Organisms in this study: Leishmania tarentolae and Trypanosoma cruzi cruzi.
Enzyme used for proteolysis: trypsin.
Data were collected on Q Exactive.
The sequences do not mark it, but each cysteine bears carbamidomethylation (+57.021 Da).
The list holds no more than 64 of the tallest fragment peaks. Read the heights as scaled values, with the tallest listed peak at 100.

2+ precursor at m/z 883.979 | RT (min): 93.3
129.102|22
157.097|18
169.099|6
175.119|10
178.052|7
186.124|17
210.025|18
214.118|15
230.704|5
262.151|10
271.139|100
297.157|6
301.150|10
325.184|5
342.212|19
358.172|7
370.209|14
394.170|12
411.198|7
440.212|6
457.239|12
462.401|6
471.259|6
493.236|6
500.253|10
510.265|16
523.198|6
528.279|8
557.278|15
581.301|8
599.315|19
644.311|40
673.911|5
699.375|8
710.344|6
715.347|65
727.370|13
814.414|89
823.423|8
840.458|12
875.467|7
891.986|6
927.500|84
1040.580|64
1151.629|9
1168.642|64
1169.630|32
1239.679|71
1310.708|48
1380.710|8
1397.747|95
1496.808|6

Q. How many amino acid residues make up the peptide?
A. 18 amino acid residues.

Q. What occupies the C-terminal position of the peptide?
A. Arginine (R)

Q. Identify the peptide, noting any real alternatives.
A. GVNVSAAQLIVASGHTSR
Confidence: near certain

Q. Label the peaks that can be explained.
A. 129.102 a2, 157.097 b2, 175.119 y1, 186.124 int(VN-28), 214.118 int(VN), 262.151 y2, 271.139 b3, 301.150 int(NVS), 342.212 a4, 358.172 int(SAAQ), 370.209 b4, 440.212 b5-17, 457.239 b5, 500.253 y4, 510.265 b6-18, 528.279 b6, 557.278 y5, 581.301 b7-18, 599.315 b7, 644.311 y6, 699.375 y14^2, 710.344 b8-17, 715.347 y7, 727.370 b8, 814.414 y8, 823.423 b9-17, 840.458 b9, 875.467 p-17^2, 927.500 y9, 1040.580 y10, 1168.642 y11, 1239.679 y12, 1310.708 y13, 1380.710 y14-17, 1397.747 y14, 1496.808 y15

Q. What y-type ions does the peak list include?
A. y1, y2, y4, y5, y6, y7, y8, y9, y10, y11, y12, y13, y14 and y15.

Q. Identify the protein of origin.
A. Manganese/iron superoxide dismutase C-terminal domain-containing protein (C3747_356g14, A0A2V2V2M4, Trypanosoma cruzi), residues 41 to 58 (shared; other genes: 3).

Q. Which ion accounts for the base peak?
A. The ion at m/z 271.139 is b3, corresponding to the first 3 residues (GVN), charge 1+.

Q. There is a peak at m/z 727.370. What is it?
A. The peak at m/z 727.370 is the ion b8, which here means the first 8 residues (GVNVSAAQ), charge 1+.